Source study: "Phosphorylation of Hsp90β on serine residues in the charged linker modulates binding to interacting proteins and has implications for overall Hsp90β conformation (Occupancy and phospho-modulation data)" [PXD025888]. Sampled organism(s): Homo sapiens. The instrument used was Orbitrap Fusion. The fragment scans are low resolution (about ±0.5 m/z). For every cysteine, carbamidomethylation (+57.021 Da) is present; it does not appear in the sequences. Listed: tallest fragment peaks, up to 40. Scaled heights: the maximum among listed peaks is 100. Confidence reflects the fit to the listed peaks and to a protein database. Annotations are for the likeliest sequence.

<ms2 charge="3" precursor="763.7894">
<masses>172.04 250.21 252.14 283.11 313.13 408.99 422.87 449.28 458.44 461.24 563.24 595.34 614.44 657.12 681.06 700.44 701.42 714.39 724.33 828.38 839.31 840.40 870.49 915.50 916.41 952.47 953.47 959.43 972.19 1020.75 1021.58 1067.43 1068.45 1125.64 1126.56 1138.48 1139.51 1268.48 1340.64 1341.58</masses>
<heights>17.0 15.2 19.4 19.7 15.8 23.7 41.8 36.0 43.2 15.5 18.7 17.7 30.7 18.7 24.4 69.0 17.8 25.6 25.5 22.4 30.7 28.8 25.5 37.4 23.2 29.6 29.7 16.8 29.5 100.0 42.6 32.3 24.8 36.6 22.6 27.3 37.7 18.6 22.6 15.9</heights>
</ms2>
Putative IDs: unassigned